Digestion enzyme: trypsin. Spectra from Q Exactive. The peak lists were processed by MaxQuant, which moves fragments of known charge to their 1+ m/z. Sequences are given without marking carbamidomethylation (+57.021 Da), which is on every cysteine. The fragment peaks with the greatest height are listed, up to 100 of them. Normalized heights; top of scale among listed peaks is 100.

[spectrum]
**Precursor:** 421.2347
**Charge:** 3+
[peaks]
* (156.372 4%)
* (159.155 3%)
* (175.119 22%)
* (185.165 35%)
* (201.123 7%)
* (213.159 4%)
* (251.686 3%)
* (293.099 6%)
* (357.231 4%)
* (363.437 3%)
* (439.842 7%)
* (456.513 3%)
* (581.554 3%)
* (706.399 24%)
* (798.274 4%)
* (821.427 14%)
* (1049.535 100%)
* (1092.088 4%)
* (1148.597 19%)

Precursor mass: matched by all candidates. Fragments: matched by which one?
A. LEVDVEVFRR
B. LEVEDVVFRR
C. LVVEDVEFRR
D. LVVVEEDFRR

Answer: C (LVVEDVEFRR). Matched b and y ions stand at 3 for A, 2 for B, 6 for C and 4 for D.

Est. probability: 99%
Fragment ions: {"1049.54": "y8", "185.17": "a2", "706.40": "y5", "175.12": "y1", "1148.60": "y9", "821.43": "y6", "213.16": "b2"}